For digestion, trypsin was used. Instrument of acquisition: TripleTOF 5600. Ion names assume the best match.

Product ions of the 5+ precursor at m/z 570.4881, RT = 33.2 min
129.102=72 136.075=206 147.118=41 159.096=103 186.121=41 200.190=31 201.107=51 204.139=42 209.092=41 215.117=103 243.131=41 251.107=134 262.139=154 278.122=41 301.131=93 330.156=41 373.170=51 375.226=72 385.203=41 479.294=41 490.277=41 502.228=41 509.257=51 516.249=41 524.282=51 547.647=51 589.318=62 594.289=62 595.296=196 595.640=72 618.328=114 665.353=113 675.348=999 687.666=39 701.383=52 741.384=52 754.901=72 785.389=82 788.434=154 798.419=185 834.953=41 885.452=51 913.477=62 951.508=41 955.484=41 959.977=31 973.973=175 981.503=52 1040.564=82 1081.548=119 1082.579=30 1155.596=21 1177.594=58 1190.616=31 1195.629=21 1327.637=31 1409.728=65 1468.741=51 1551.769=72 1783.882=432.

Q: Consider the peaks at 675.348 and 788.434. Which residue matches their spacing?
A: The match is leucine or isoleucine (L/I): gap 113.086, residue mass 113.084.

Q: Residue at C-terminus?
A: It is lysine (K).

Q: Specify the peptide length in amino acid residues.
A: It contains 26 residues.

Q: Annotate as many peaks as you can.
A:
129.10: y1-H2O
136.08: Imm-Y
186.12: b2
262.14: y2
301.13: internal-HY
373.17: internal-GTVD
375.23: y3
589.32: b11²⁺
594.29: b6
595.30: b17³⁺
618.33: y5
675.35: y6
687.67: b19³⁺
785.39: b15²⁺
788.43: y7
885.45: y8-NH3
973.97: b18²⁺
1040.56: b10
1177.59: b11
1468.74: b14
1551.77: b15-H2O
1783.88: b17

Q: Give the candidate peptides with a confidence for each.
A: GKAEAHFSLVHYAGTVDYNIGGWLDK (prob. 99%)

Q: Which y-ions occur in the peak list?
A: y2, y3, y5, y6 and y7.

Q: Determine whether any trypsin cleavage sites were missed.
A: 1, located after K2.